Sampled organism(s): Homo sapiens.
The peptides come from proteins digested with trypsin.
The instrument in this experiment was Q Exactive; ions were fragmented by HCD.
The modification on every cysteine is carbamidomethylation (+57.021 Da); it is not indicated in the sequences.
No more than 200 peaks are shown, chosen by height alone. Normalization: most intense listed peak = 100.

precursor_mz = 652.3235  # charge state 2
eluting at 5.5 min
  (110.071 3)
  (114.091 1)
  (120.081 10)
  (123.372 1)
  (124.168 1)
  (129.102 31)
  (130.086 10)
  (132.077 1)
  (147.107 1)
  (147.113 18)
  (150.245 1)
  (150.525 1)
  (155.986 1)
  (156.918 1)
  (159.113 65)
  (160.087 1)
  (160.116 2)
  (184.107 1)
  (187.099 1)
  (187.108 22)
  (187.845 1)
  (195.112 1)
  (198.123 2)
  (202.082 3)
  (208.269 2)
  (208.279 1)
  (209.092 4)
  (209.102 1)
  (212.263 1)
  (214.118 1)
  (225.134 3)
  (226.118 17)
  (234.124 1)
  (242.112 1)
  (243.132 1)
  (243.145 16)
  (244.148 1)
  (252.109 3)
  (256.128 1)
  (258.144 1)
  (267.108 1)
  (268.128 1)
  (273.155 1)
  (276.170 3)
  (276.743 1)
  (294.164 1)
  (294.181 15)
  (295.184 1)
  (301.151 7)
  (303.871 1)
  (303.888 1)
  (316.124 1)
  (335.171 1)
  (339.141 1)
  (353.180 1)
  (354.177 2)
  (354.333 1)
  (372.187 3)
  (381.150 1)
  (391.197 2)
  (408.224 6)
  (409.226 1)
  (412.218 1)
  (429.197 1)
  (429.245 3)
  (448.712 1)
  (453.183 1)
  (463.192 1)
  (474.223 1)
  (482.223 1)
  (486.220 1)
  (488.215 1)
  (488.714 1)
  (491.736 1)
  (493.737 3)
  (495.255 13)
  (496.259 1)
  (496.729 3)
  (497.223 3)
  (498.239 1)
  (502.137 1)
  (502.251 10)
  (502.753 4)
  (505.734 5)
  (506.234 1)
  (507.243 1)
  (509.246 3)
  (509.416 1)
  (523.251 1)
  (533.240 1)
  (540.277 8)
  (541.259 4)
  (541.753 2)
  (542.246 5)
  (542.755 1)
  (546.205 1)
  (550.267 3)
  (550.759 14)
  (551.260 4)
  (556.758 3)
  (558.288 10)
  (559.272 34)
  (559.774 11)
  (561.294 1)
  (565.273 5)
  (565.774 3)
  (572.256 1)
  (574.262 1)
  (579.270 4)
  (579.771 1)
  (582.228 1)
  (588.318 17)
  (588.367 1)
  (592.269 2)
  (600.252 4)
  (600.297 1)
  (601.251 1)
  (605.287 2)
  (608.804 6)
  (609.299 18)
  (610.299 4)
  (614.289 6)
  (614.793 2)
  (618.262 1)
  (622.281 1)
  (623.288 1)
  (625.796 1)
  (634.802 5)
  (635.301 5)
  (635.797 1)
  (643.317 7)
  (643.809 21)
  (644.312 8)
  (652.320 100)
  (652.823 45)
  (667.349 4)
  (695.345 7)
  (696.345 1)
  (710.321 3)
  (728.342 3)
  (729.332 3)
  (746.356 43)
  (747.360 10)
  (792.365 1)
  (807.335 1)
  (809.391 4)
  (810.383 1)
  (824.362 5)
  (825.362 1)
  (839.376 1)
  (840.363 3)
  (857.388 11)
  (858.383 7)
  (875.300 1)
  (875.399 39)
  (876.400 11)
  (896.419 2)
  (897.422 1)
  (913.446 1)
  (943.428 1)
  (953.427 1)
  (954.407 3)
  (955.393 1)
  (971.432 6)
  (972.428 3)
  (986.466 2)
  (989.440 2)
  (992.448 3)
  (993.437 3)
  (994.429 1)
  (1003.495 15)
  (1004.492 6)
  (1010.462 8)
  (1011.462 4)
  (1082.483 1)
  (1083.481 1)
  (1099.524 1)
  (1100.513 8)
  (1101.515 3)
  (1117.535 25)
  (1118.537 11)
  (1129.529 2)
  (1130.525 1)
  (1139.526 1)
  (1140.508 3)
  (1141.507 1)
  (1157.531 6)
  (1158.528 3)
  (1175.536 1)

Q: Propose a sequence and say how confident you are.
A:
1) SVNKEHNSNFK, firm

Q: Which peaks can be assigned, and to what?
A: prec²⁺ (652.320) | a2 (159.113) | prec²⁺ M+1 (652.823) | y6 (746.356) | y7 (875.399) | y9²⁺ (559.272) | y1-H2O (129.102) | y9 (1117.535) | b2 (187.108) | prec-NH3²⁺ (643.809) | y1 (147.113) | y5 (609.299) | internal NK (243.145) | y2 (294.181) | y8 (1003.495) | y9-NH3²⁺ (550.759) | y4 (495.255) | y9 M+1 (1118.537) | y9²⁺ M+1 (559.774) | y7 M+1 (876.400) | y7-H2O (857.388) | y8²⁺ (502.251) | y1-NH3 (130.086) | F immonium (120.081) | b5 (558.288) | y6 M+1 (747.360) | b5-H2O (540.277) | prec-NH3²⁺ M+1 (644.312) | b9 (1010.462) | y9-NH3 (1100.513) | prec-H2O²⁺ (643.317) | b6 (695.345) | b3 (301.151) | b10 (1157.531) | y3 (408.224) | y8 M+1 (1004.492) | y10²⁺ (608.804) | b9²⁺ (505.734) | y8²⁺ M+1 (502.753) | b5-NH3 (541.259) | b7 (809.391) | b10²⁺ (579.270) | b9 M+1 (1011.462) | a6 (667.349) | y9-NH3²⁺ M+1 (551.260) | y5 M+1 (610.299) | b4 (429.245) | internal NKE (372.187) | b9-NH3²⁺ (497.223) | b10 M+1 (1158.528) | b9-NH3 (993.437) | y6-H2O (728.342) | internal NKEH (509.246) | y6-NH3 (729.332) | H immonium (110.071) | b9-H2O²⁺ (496.729) | b10-NH3 (1140.508) | internal HN (252.109) | y2-H2O (276.170) | b9-H2O (992.448) | y8-NH3²⁺ (493.737) | y9-NH3 M+1 (1101.515) | y9-H2O²⁺ (550.267) | internal NS (202.082) | internal NKE-H2O (354.177) | b8 (896.419) | y5-NH3 (592.269) | y8-NH3 (986.466) | a2 M+1 (160.116) | y3-NH3 (391.197) | y9-H2O (1099.524) | b4-NH3 (412.218) | b9²⁺ M+1 (506.234) | internal EH (267.108) | b7-NH3 (792.365) | b10-NH3 M+1 (1141.507) | internal NSN (316.124) | b10²⁺ M+1 (579.771) | y10-NH3²⁺ (600.297) | internal HNSN (453.183) | internal EHN (381.150) | y4 M+1 (496.259) | internal NSNF (463.192) | y7-H2O²⁺ (429.197) | y2 M+1 (295.184) | b6 M+1 (696.345) | internal NK M+1 (244.148) | b10-H2O (1139.526) | internal VN (214.118) | internal HNS (339.141) | b8²⁺ (448.712) | y3 M+1 (409.226) | b8 M+1 (897.422) | internal KE (258.144) | a3 (273.155)

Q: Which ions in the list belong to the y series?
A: y1, y2, y3, y4, y5, y6, y7, y8, y9 and y10.

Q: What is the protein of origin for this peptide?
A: Beta-sarcoglycan (SGCB, Q16585), residues 31 to 41.

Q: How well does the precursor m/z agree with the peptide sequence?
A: Against the calculated m/z of 652.3231, the error is +0.6 ppm.